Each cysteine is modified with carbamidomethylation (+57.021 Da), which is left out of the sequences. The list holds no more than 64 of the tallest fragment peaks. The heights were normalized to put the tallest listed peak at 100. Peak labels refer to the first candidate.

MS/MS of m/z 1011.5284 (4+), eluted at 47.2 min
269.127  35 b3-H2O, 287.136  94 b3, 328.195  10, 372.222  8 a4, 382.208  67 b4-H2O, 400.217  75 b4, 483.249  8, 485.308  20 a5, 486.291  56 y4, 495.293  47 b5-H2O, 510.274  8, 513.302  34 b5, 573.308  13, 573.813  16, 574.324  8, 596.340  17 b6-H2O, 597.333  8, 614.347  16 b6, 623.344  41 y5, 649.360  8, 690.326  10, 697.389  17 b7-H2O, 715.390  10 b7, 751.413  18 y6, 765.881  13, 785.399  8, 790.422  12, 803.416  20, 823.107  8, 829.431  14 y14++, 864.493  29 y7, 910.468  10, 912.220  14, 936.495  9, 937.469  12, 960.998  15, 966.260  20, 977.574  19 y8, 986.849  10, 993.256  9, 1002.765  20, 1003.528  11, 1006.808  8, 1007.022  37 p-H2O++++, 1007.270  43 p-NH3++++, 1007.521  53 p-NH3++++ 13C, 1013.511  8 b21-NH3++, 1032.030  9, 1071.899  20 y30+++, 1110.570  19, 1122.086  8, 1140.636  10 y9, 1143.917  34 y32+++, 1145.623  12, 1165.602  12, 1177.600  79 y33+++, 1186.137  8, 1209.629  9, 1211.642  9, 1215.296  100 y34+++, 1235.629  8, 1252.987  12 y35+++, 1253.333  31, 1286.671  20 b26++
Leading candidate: GQTIITTDGTTLLGADDKAGITEIVSAMEYLIQHPEIK (90%)
PTMs: none | Mass error: +0.6 ppm | Bonds covered: 14 of 37 | Source protein: Peptidase T (pepT, A0ABY0LKM9) | Residues: 126-163 | Neutral mass: 4042.084 Da

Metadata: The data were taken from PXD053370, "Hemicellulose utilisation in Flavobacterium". The sample comes from Flavobacterium sp. F52. Sample conditions: strain: DSM2064 (UW101); material: whole cells; medium: minimal A medium with xyloglucan. Enzyme: trypsin. Mass spectrometer: Orbitrap Fusion.